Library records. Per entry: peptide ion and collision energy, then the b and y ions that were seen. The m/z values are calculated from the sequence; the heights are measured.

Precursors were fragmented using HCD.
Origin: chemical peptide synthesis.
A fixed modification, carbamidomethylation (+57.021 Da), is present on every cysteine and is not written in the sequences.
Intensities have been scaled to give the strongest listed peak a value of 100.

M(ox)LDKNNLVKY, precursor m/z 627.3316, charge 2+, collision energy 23
182.081 5 y_1
261.127 6 b_2
310.176 61 y_2
376.154 4 b_3
423.213 11 b_7++
472.747 5 b_8++
536.795 10 b_9++
732.334 8 b_6
750.414 4 y_6
845.419 23 b_7
878.509 5 y_7
944.487 100 b_8
993.536 11 y_8

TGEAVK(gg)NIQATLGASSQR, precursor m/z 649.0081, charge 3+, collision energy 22
159.076 4 b_2
288.119 7 b_3
303.178 3 y_2
359.156 10 b_4
359.696 5 y_7++
390.210 8 y_3
410.220 5 y_8++
445.738 3 y_9++
458.225 13 b_5
464.248 4 b_8++
477.242 14 y_4
528.278 10 b_9++
548.279 12 y_5
563.796 6 b_10++
605.300 100 y_6
614.320 13 b_11++
670.862 5 b_12++
699.373 6 b_13++
700.362 6 b_6
718.384 24 y_7
744.400 18 y_13++
778.407 4 b_15++
793.934 9 y_14++
814.405 6 b_7
819.432 21 y_8
829.453 11 y_15++
890.469 22 y_9
893.974 5 y_16++
927.489 8 b_8
1018.528 8 y_10
1055.548 4 b_9
1126.585 5 b_10
1227.633 4 b_11

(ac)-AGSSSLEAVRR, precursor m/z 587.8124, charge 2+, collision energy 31
171.076 23 b_2
175.119 100 y_1
258.108 40 b_3
315.688 6 y_5++
331.220 6 y_2
345.140 13 b_4
372.230 10 y_6++
415.746 15 y_7++
430.288 5 y_3
432.173 11 b_5
459.262 20 y_8++
501.326 30 y_4
502.778 24 y_9++
531.289 43 y_10++
545.257 6 b_6
630.368 16 y_5
674.299 5 b_7
743.452 12 y_6
745.336 2 b_8
830.484 12 y_7
917.516 10 y_8
1000.506 35 b_10

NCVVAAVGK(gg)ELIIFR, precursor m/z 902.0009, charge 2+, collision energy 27
175.119 16 y_1
275.081 61 b_2
322.187 19 y_2
374.149 63 b_3
435.271 29 y_3
473.218 27 b_4
544.255 15 b_5
548.355 11 y_4
615.292 26 b_6
661.440 11 y_5
714.360 23 b_7
764.964 14 y_13++
771.382 11 b_8
790.482 15 y_6
844.979 28 y_14++
1032.620 16 y_7
1089.641 100 y_8
1188.710 54 y_9
1259.747 57 y_10
1330.784 84 y_11
1429.853 37 y_12

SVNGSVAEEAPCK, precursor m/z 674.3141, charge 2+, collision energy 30
147.113 7 y_1
187.108 37 b_2
301.151 10 b_3
307.143 9 y_2
358.172 9 b_4
404.196 96 y_3
445.204 4 b_5
475.233 36 y_4
581.264 2 y_11++
604.276 21 y_5
733.319 35 y_6
804.356 100 y_7
903.424 47 y_8
990.456 24 y_9
1047.478 39 y_10
1161.521 54 y_11

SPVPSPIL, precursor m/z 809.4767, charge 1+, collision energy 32
185.092 17 b_2
245.186 5 y_2
284.160 24 b_3
342.239 100 y_3
381.213 6 b_4
429.271 18 y_4
468.245 11 b_5
526.324 96 y_5
625.392 6 y_6
678.382 5 b_7

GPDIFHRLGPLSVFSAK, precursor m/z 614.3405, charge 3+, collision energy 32
147.113 24 y_1
155.081 17 b_2
218.150 11 y_2
270.108 70 b_3
305.182 14 y_3
383.193 8 b_4
412.214 9 b_7++
424.747 4 y_8++
452.250 13 y_4
453.258 3 y_9++
468.756 4 b_8++
497.267 9 b_9++
530.261 2 b_5
545.793 2 b_10++
551.319 3 y_5
587.851 18 y_11++
602.335 5 b_11++
638.351 11 y_6
645.851 10 b_12++
656.380 55 y_12++
667.320 4 b_6
695.385 9 b_13++
729.914 100 y_13++
768.920 5 b_14++
786.456 34 y_14++
812.436 8 b_15++
823.421 3 b_7
843.970 46 y_15++
847.954 4 b_16++
848.488 11 y_8
905.509 8 y_9
936.505 1 b_8
993.526 3 b_9
1018.593 4 y_10

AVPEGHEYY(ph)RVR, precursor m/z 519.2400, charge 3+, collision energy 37
171.113 20 b_2
175.119 22 y_1
274.187 5 y_2
418.694 9 y_5++
430.288 1 y_3
483.216 7 y_6++
551.745 27 y_7++
580.256 100 y_8++
641.766 1 b_10++
644.777 54 y_9++
673.318 14 y_4
693.304 69 y_10++
836.381 25 y_5
965.424 19 y_6
1102.483 2 y_7
1159.504 3 y_8

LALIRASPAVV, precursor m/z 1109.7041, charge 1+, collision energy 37
185.128 59 b_2
217.155 10 y_2
298.213 100 b_3
385.245 23 y_4
411.297 11 b_4
472.277 4 y_5
567.398 50 b_5
638.435 11 b_6
699.415 9 y_7
725.467 14 b_7
812.499 5 y_8
893.557 9 b_9
925.583 2 y_9
992.625 12 b_10

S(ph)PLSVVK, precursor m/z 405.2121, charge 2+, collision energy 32
147.113 57 y_1
246.181 48 y_2
321.713 63 y_6++
345.250 13 y_3
378.142 3 b_3
432.282 100 y_4
545.366 55 y_5
642.419 39 y_6

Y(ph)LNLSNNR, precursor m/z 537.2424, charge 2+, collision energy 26
175.119 5 y_1
289.162 6 y_2
357.121 32 b_2
359.186 4 y_6++
403.205 17 y_3
415.728 3 y_7++
471.164 17 b_3
490.237 95 y_4
584.248 20 b_4
603.321 49 y_5
671.280 2 b_5
717.364 100 y_6
830.448 3 y_7

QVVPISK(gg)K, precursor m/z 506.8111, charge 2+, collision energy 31
147.113 2 y_1
228.134 26 b_2
327.203 10 b_3
343.713 38 y_5++
389.251 6 y_2
393.248 2 y_6++
476.283 25 y_3
589.367 8 y_4
686.420 100 y_5
785.488 30 y_6
884.556 1 y_7